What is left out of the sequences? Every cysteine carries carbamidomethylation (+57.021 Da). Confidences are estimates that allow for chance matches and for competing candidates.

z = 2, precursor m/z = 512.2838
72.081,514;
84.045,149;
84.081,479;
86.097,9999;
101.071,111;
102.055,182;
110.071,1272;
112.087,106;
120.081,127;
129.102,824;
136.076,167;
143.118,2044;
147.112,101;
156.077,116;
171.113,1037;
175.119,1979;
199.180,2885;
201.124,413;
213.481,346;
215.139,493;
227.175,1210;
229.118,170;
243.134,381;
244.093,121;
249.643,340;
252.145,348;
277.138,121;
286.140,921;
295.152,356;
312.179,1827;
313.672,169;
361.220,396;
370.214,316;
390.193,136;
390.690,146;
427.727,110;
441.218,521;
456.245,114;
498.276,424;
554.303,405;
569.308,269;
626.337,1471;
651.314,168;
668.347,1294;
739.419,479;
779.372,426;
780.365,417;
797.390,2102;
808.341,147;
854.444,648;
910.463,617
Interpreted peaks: y1 (175.119) | y2 (312.179) | y3 (441.218) | y4 (554.303) | y5 (668.347) | y6 (797.390) | b2 (227.175) | y2-NH3 (295.152) | y5-NH3 (651.314) | y6-H2O (779.372) | y6-NH3 (780.365) | y6-H2O++ (390.193) | a2 (199.180) | int. LE-CO (215.139) | int. LE (243.134) | int. EN (244.093) | immonium E-H2O (84.045) | immonium L/I (86.097) | immonium E (102.055) | immonium H (110.071) | immonium R-NH3 (112.087)
Best hit: ILENLEHR, 99%
Elemental formula: C44H74N14O14
Precursor mass error: +2.1 ppm
Share of listed intensity explained: 66%
Bond coverage: 6 of 7
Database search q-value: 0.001
Precursor neutral mass: 1022.553 Da
Order not shown by the fragments: none

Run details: Organism of origin: Hyphomicrobium sp. MC8b. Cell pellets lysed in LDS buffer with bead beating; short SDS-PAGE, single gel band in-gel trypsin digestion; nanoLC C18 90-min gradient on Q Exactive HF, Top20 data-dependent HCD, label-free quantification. Conditions of this sample: strain: MC8b; material: cells; medium: mineral minimal medium; time: exponential phase; genome: PRJEB40967. Proteins were digested with trypsin. Measurements were performed with Q Exactive HF as the instrument.